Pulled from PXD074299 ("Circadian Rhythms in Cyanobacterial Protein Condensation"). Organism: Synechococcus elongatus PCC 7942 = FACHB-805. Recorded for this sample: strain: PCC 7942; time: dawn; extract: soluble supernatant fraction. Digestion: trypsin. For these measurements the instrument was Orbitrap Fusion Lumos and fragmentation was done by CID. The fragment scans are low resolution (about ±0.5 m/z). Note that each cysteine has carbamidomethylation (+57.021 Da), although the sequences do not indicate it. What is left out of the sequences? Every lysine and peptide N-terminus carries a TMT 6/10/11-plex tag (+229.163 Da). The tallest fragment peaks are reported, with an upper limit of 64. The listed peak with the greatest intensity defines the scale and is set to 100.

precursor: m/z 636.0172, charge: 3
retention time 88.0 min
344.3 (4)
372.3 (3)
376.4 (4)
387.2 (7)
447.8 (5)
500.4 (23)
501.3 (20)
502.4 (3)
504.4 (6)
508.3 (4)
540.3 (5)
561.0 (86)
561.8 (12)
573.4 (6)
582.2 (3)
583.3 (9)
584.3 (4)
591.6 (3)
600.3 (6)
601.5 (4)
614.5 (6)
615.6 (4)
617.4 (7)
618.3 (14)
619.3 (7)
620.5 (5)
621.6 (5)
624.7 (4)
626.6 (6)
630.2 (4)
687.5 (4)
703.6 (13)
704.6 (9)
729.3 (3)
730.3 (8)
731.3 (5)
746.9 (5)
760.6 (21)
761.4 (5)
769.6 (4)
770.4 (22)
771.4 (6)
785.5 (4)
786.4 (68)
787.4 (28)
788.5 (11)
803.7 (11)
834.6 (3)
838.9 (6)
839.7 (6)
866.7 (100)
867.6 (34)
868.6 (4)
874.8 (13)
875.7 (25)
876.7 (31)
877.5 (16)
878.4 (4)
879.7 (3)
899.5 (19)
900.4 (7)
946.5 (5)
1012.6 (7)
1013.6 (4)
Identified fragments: 387.2: y3 +PDR, 600.3: y5 +GR, 447.8: y7(2+) +FF, 504.4: y8(2+) +I, 561.0: y9(2+) +L, 618.3: y10(2+) +D, 703.6: y12(2+) +LG, 803.7: y14(2+) +AE, 372.3: b2 +AA, 614.5: b4 +EL, 786.4: b6 +GD, 899.5: b7 +L, 1012.6: b8 +I, 760.6: b12(2+), 866.7: b14(2+) +PD, 583.3: y5-NH3, 344.3: a2, 584.3: y5-NH3 isotope, 787.4: b6 isotope, 900.4: b7 isotope, 1013.6: b8 isotope
Sequences that fit: {"AAELGDLIFFGRPDR": "near certain, 99%"}
Chemical formula: C84[13C]4H137N22[15N]O24
Mass error: -0.7 ppm
Explained intensity: 54%
Bond coverage: 11 of 14
Order taken from the database: G11-R12, P13-D14